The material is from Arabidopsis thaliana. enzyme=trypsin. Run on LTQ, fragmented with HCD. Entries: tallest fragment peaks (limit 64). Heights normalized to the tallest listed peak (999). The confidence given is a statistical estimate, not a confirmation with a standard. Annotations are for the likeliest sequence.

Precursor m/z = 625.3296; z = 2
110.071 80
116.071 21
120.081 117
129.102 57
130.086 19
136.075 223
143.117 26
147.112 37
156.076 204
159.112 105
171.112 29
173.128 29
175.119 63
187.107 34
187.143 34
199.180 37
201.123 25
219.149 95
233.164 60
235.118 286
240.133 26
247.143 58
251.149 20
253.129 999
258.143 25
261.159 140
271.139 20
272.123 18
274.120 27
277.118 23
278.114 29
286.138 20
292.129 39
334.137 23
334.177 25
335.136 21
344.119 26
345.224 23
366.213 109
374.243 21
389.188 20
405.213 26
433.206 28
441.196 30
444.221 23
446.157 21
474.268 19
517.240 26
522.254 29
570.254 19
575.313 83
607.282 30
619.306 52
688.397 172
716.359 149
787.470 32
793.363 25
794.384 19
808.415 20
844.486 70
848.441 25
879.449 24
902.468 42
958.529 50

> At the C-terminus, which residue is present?
R (arginine).

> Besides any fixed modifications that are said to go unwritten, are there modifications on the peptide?
No modifications to list.

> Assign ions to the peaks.
136.08 [immonium Y] | 688.40 [y6] | 575.31 [y5] | 844.49 [y8] | 175.12 [y1] | 958.53 [y9] | 292.13 [b3] | 787.47 [y7] | 274.12 [b3-H2O] | 345.22 [y3] | 474.27 [y4]

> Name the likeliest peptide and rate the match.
{"AGYNGVITEAVR": "99%"}
Looks chimeric with: VFEGVPPPYDK/2 at m/z 624.32, with 147.11 [y1] | 247.14 [b2] | 433.21 [b4] | 522.25 [y4] | 619.31 [y5] | 716.36 [y6]